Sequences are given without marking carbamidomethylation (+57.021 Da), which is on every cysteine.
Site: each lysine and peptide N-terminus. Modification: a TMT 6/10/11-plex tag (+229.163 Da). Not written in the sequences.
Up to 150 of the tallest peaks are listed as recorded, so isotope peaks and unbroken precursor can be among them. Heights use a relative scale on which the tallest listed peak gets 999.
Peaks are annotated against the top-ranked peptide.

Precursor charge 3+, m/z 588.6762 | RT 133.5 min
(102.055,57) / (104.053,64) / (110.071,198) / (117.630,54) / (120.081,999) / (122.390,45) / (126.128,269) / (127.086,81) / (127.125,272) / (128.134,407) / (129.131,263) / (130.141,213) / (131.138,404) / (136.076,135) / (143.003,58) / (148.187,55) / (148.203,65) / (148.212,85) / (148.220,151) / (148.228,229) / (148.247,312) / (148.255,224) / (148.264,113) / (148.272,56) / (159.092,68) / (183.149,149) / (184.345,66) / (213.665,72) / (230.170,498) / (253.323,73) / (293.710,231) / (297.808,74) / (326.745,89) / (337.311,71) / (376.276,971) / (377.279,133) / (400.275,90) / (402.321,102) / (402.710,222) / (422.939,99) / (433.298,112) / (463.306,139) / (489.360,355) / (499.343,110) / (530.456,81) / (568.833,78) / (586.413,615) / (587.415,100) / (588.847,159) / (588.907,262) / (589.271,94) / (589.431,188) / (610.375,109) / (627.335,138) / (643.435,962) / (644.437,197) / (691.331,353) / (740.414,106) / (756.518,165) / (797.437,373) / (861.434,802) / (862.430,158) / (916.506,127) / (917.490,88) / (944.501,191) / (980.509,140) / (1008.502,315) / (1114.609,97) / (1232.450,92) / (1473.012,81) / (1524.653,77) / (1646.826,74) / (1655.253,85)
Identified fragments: 376.276 y1 +K | 489.360 y2 +L | 586.413 y3 +P | 293.710 y3++ | 643.435 y4 +G | 756.518 y5 +L | 691.331 b4 | 861.434 b6 +LG | 1008.502 b7 +F | 627.335 b4-CH4SO | 740.414 b5-CH4SO | 797.437 b6-CH4SO | 944.501 b7-CH4SO | 1114.609 b9-CH4SO | 980.509 a7 | 102.055 immonium E | 104.053 immonium M | 120.081 immonium F | 230.170 cleaved tag | 126.128 tag reporter | 127.125 tag reporter | 128.134 tag reporter | 129.131 tag reporter | 130.141 tag reporter | 131.138 tag reporter | 377.279 y1 M+1 | 587.415 y3 M+1 | 644.437 y4 M+1 | 862.430 b6 M+1
Possible sequences:
- M[Oxidation]AENLGFLGPLK [0.99]
Mods: oxidation on M1; Elemental formula: C75[13C]8H136N16[15N]2O21S; Mass error: +0.6 ppm; Explained intensity: 66%; Bonds covered: 7 of 11; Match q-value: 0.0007; Species: Felis catus

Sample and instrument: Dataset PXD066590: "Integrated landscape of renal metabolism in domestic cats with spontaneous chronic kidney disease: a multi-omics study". Sample from Felis catus. The sample: material: kidney medulla. Peptides were generated by digestion with trypsin. For these measurements the instrument was Orbitrap Fusion Lumos.